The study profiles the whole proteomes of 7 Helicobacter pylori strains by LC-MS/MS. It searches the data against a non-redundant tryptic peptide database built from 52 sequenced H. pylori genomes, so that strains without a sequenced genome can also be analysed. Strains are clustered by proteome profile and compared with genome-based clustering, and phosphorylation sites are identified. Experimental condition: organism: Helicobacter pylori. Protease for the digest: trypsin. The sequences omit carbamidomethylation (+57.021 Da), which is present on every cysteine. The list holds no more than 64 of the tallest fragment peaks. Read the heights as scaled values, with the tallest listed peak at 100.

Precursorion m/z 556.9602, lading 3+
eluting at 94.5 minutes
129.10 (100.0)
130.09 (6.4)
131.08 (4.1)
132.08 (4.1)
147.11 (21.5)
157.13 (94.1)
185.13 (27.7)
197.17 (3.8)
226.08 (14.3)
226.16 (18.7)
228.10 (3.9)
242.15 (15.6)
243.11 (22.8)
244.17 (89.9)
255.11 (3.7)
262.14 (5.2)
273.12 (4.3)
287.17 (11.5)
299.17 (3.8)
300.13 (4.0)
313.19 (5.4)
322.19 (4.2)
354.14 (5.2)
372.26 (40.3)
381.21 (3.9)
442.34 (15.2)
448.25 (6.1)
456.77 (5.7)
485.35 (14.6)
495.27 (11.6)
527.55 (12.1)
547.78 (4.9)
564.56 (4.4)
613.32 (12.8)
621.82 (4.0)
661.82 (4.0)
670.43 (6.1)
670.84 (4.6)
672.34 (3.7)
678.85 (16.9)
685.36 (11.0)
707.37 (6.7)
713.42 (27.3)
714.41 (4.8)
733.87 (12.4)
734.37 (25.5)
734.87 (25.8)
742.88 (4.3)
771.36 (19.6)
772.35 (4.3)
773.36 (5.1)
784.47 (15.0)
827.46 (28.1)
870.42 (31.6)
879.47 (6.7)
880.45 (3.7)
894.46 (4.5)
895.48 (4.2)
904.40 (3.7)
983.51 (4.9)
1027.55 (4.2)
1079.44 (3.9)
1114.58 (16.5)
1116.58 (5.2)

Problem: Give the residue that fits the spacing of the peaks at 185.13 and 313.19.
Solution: gap=128.06; residue=glutamine (Q); residue mass=128.06

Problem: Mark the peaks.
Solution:
129.10  y1-H2O
130.09  y1-NH3
147.11  y1
157.13  a2
185.13  b2
226.16  y2-H2O
242.15  int LQ
243.11  int QN
244.17  y2
299.17  int NAI
300.13  int NNA
313.19  b3
372.26  y3
448.25  y8-NH3 2+
456.77  y8 2+
485.35  y4
613.32  y11-NH3 2+
621.82  y11 2+
670.43  y6
678.85  y12 2+
733.87  y13-H2O 2+
734.37  y13-NH3 2+
734.87  y13-NH3 2+ isotope
742.88  y13 2+
784.47  y7
1027.55  y9
1114.58  y10

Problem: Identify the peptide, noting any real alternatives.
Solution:
1. ALQNQSDQNNAIKPK 0.99
Apparently also in the isolation window: KLVSSSEYAK, charge 2, m/z 556.30; its peaks: y3 381.21, y7 771.36, y8 870.42, b8 894.46